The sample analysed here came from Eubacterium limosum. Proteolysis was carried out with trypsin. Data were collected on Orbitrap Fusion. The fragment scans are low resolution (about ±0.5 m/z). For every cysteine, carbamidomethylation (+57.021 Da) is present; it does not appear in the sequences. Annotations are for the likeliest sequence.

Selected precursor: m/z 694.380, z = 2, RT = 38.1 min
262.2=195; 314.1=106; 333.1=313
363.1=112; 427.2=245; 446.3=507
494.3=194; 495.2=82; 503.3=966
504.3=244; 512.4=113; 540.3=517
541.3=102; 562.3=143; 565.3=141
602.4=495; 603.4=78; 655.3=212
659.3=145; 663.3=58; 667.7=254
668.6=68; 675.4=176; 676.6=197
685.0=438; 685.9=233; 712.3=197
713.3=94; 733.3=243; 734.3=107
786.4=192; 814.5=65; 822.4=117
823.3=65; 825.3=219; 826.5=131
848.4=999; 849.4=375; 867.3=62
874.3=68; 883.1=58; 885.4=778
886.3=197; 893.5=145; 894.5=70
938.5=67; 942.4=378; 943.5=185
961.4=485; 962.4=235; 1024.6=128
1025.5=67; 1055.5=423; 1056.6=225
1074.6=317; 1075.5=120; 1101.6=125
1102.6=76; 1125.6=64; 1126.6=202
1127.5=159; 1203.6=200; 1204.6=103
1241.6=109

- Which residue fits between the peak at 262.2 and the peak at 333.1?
  A difference of 70.9 is observed; it matches alanine (A), residue mass 71.0.

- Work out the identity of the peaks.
  m/z 848.4: y8
m/z 503.3: y5
m/z 885.4: b8
m/z 540.3: b5
m/z 446.3: y4
m/z 602.4: y6
m/z 961.4: y9
m/z 685.0: precursor-H2O++
m/z 1055.5: b10
m/z 942.4: b9
m/z 849.4: y8 M+1
m/z 1074.6: y10
m/z 333.1: y3
m/z 427.2: b4
m/z 504.3: y5 M+1
m/z 733.3: y7
m/z 962.4: y9 M+1
m/z 655.3: b6
m/z 1126.6: b11
m/z 1203.6: y11
m/z 886.3: b8 M+1
m/z 262.2: y2
m/z 786.4: b7
m/z 1127.5: b11 M+1
m/z 1075.5: y10 M+1
m/z 1241.6: b12
m/z 734.3: y7 M+1
m/z 314.1: b3
m/z 1204.6: y11 M+1
m/z 541.3: b5 M+1
m/z 603.4: y6 M+1
m/z 867.3: b8-H2O

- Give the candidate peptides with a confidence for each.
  {"ALELLDMVGLADK": 0.99}

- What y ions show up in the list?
  y2, y3, y4, y5, y6, y7, y8, y9, y10 and y11.